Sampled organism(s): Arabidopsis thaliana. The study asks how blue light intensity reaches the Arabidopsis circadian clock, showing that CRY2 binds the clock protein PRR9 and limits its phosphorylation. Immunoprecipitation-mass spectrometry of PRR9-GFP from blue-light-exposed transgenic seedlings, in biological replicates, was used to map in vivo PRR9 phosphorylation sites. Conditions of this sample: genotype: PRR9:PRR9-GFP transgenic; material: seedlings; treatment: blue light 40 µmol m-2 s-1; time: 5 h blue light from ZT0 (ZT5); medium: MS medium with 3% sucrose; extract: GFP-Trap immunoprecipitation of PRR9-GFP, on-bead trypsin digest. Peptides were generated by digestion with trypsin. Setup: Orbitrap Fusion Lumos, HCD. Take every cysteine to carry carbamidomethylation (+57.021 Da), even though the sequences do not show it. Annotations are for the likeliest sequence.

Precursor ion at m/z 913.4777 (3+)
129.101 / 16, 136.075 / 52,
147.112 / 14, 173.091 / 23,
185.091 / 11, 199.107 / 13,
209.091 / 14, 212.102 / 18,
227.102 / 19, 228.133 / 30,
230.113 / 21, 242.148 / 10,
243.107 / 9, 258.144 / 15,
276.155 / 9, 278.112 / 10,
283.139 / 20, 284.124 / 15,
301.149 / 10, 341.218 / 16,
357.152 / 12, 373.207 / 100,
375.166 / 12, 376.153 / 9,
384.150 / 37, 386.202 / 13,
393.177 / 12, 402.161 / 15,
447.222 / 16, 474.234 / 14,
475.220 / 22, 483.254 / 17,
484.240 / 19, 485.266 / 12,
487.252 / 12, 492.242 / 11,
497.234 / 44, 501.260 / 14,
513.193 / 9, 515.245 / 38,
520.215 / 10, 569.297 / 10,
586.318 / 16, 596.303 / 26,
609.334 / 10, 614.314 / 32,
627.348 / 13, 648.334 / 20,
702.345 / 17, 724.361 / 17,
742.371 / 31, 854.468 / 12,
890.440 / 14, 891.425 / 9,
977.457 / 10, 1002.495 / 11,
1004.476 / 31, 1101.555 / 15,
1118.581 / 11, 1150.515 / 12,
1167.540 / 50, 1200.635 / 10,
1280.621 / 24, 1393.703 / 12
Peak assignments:
147.11 y1 +K
276.16 y2 +E
373.21 y3 +P
501.26 y4 +Q
648.33 y5 +F
890.44 y7 +NQ
1004.48 y8 +N
1167.54 y9 +Y
1280.62 y10 +I
1393.70 y11 +L
230.11 b2 +QT
393.18 b3 +Y
492.24 b4 +V
1118.58 b10
609.33 b11^2+ +V
129.10 y1-H2O
258.14 y2-H2O
483.25 y4-H2O
484.24 y4-NH3
1150.52 y9-NH3
212.10 b2-H2O
375.17 b3-H2O
376.15 b3-NH3
474.23 b4-H2O
475.22 b4-NH3
702.35 b6-H2O
1002.50 b9-NH3
1101.56 b10-NH3
1200.64 b11-NH3
199.11 PE-CO internal
209.09 PE-H2O internal
227.10 PE internal
228.13 VQ internal
242.15 QL internal
243.11 NQ internal
278.11 YN internal
341.22 VQL internal
357.15 NNQ internal
520.22 YNNQ internal
136.08 immonium Y
Leading candidate: QTYVLDKNGVVQLIYNNQFQPEK
How sure: 0.99
Lower-ranked matches: n/a
Formula: C124H192N32O38
Theoretical neutral mass: 2737.4075 Da
Error: +1.4 ppm